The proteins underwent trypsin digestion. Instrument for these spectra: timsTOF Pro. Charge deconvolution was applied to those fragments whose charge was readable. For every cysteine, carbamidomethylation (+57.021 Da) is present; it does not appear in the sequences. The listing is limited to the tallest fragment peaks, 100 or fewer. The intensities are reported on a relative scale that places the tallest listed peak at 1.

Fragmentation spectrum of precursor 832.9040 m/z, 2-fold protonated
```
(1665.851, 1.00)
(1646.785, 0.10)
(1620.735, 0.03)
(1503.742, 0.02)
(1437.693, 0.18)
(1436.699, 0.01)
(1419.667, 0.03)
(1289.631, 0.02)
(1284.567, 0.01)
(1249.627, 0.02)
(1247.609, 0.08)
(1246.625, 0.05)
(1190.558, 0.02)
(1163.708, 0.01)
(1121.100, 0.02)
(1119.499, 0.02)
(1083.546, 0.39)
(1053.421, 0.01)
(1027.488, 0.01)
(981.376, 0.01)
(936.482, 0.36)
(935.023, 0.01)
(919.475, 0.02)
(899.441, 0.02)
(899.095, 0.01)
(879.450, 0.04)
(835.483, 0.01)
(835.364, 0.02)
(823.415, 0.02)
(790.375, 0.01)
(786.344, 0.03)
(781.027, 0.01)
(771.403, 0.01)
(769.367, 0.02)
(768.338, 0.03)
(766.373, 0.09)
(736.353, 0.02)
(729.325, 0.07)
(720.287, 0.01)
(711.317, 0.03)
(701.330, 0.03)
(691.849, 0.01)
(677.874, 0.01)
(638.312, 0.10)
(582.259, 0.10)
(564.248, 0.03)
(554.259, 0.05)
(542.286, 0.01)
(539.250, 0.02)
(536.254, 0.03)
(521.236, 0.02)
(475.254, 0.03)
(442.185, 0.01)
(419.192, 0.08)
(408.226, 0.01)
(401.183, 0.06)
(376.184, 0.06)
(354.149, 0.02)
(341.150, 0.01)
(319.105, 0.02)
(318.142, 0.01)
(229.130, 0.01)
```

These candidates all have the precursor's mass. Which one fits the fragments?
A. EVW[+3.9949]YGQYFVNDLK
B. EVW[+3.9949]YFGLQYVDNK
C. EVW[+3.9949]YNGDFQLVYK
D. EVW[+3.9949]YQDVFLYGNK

Chosen: B (EVW[+3.9949]YFGLQYVDNK).

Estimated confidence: fairly confident
Annotation: W[+3.9949]Y internal 354.149, y3 376.184, b3-H2O 401.183, b3 419.192, y4 475.254, y9²⁺ 542.286, a4 554.259, b4-H2O 564.248, b4 582.259, y5 638.312, a5 701.330, b5-H2O 711.317, b5 729.325, y6 766.373, b6-H2O 768.338, b6 786.344, y7 879.450, b7 899.441, y8 936.482, b8 1027.488, y9 1083.546, b9 1190.558, y10 1246.625, b10 1289.631, y11-NH3 1419.667, y11 1436.699